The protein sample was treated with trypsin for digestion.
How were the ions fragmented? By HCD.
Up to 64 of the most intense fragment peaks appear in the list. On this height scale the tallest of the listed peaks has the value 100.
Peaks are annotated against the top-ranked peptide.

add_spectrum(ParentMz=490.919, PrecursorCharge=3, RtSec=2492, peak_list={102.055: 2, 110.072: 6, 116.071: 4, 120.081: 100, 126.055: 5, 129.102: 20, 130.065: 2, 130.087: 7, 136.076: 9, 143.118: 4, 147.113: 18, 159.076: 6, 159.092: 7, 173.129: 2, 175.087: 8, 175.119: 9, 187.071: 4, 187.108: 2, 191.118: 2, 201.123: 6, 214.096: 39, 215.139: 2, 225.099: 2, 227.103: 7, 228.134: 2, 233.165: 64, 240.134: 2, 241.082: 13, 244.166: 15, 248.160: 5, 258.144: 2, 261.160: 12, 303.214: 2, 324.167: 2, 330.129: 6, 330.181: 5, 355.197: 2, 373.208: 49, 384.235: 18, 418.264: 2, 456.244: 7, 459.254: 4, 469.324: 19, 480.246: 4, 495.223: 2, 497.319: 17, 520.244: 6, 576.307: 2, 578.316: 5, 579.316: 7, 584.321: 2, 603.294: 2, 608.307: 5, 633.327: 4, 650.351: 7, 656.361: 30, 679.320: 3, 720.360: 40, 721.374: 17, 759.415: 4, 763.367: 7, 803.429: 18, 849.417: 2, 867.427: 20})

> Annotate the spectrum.
116.07 (y2-NH3 2+), 120.08 (immonium F), 129.10 (y1-H2O), 130.09 (y1-NH3), 147.11 (y1), 201.12 (y4-NH3 2+), 248.16 (y2), 384.24 (b3), 418.26 (y4), 469.32 (a4), 497.32 (b4), 603.29 (b10-H2O 2+), 759.42 (b6), 763.37 (y7-CH4SO)

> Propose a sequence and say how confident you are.
RLNIFDM[+15.9949]M[+15.9949]AVTK
Reliability: very strong, 99%
Probable co-eluting peptide: IFSLM[+15.9949]PEK (2+, m/z 490.76): 261.16 (b2), 373.21 (y3), 520.24 (y4), 608.31 (b5), 633.33 (y5), 720.36 (y6), 867.43 (y7)